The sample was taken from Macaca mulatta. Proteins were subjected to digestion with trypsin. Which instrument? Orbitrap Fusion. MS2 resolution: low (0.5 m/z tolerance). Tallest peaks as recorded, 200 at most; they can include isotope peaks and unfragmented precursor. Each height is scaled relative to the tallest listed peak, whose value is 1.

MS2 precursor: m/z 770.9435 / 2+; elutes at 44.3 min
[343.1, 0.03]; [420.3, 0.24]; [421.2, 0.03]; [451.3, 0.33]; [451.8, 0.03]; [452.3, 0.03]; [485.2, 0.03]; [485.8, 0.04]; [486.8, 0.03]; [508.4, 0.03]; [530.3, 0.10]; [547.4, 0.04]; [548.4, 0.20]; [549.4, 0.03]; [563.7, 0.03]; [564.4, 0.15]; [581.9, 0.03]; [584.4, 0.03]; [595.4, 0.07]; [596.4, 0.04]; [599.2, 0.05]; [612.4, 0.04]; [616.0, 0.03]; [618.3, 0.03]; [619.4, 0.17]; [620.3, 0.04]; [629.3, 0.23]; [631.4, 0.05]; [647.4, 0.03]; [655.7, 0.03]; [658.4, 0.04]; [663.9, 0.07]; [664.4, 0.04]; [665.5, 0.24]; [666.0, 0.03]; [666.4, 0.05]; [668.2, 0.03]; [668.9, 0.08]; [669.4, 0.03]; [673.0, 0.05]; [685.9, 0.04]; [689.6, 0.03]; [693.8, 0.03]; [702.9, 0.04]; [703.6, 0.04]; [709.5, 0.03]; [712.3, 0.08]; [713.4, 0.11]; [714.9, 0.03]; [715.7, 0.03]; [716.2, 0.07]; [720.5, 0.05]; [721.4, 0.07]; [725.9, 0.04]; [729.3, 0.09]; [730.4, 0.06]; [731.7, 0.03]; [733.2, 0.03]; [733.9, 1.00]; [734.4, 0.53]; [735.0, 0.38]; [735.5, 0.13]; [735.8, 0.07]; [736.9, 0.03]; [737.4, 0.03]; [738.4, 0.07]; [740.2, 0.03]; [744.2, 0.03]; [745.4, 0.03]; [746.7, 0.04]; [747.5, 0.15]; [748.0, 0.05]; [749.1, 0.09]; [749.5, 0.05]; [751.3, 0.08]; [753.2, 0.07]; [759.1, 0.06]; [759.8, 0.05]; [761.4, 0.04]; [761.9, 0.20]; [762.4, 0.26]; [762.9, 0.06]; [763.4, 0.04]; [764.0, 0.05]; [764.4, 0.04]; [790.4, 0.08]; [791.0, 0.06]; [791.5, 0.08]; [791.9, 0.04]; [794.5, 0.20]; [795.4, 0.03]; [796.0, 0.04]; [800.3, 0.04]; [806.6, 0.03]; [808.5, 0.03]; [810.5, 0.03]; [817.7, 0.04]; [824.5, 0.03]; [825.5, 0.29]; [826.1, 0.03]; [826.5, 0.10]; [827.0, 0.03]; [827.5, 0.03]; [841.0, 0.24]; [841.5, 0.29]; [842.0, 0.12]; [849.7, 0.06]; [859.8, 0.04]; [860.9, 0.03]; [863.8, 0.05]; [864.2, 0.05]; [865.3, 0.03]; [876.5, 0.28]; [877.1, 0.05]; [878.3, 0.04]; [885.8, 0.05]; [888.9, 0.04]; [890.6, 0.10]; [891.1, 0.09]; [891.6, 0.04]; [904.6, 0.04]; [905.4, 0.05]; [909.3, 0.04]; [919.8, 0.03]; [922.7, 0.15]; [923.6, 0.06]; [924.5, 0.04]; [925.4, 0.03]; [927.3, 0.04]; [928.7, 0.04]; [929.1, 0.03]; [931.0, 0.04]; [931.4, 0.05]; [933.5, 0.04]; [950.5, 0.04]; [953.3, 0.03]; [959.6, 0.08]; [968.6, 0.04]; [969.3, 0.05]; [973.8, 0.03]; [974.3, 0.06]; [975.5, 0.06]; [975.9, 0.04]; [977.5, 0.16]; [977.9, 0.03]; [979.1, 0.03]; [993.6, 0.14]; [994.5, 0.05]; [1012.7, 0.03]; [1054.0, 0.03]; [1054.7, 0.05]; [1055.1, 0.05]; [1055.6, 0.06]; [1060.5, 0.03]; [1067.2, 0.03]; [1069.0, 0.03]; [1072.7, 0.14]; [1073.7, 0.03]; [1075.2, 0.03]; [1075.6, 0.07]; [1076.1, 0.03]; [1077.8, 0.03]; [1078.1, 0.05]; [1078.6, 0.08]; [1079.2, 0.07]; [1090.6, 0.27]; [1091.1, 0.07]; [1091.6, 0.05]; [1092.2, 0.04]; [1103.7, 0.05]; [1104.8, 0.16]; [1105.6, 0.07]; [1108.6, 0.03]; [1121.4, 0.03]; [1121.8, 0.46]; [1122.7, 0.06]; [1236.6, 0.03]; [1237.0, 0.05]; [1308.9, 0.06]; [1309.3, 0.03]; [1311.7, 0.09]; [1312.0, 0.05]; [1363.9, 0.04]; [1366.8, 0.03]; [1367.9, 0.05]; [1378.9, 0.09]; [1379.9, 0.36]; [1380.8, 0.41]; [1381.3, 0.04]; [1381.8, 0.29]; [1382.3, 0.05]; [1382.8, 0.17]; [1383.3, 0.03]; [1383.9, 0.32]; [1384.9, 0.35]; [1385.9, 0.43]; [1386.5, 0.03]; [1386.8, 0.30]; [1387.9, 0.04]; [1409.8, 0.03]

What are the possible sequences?
* [+304.2071]-DQAQETLK[+304.2071] - 99%

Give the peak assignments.
451.3 y1; 564.4 y2; 665.5 y3; 794.5 y4; 922.7 y5; 993.6 y6; 1121.8 y7; 420.3 b1; 548.4 b2; 619.4 b3; 747.5 b4; 876.5 b5; 977.5 b6; 1090.6 b7; 904.6 y5-18; 1103.7 y7-18; 1104.8 y7-17; 530.3 b2-18; 959.6 b6-18; 1072.7 b7-18; 761.9 precursor-18(2+); 421.2 b1 M+1; 549.4 b2 M+1; 620.3 b3 M+1; 795.4 y4 M+1; 923.6 y5 M+1; 994.5 y6 M+1; 1073.7 b7-18 M+1; 1105.6 y7-17 M+1; 1122.7 y7 M+1